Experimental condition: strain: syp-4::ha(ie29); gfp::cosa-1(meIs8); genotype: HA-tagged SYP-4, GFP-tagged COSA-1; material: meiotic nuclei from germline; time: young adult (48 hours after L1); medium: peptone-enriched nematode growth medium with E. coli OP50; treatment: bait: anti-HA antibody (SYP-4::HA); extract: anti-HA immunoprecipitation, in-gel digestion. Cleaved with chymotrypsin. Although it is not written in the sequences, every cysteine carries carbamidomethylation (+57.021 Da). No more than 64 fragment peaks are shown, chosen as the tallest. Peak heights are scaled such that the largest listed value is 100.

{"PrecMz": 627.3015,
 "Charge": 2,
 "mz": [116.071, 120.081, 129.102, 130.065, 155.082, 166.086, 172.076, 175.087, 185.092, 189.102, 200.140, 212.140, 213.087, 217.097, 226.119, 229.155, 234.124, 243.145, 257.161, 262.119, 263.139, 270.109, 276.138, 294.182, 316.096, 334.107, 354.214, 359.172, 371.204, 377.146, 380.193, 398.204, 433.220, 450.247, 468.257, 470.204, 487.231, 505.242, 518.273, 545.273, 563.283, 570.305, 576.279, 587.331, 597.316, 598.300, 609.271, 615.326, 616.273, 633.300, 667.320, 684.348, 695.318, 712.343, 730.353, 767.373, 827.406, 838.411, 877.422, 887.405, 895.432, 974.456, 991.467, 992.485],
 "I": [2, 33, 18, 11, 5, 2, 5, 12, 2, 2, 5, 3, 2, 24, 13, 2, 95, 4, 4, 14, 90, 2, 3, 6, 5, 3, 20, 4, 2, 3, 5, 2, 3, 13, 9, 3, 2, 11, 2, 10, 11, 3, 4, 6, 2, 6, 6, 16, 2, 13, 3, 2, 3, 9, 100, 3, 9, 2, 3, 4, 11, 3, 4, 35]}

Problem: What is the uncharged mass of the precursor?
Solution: The value is 1252.588 Da, the product of (m/z − 1.00728) and 2.

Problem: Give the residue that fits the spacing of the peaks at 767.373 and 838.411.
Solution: A gap of 71.038 fits alanine (A), residue mass 71.037.

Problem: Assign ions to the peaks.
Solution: 120.081 = immonium F | 155.082 = int PG | 166.086 = y1 | 185.092 = int DP-CO | 200.140 = int AK | 213.087 = int DP | 226.119 = int PGA | 234.124 = a2 | 243.145 = int KN | 257.161 = int GAK | 262.119 = b2 | 263.139 = y2 | 354.214 = int PGAK | 359.172 = b3 | 371.204 = int GAKN | 377.146 = int NFD | 468.257 = int PGAKN | 470.204 = b5-NH3 | 487.231 = b5 | 505.242 = int KNFD | 587.331 = a6 | 597.316 = b6-H2O | 598.300 = b6-NH3 | 615.326 = b6 | 712.343 = b7-NH3 | 767.373 = y6 | 838.411 = y7 | 877.422 = y8-H2O | 895.432 = y8 | 991.467 = b9 | 992.485 = y9

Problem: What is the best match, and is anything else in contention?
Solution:
1. NFPGAKNFDPF, probability 99%

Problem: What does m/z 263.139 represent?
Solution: The peak at m/z 263.139 is the ion y2, which here means the last 2 residues (PF), charge 1+.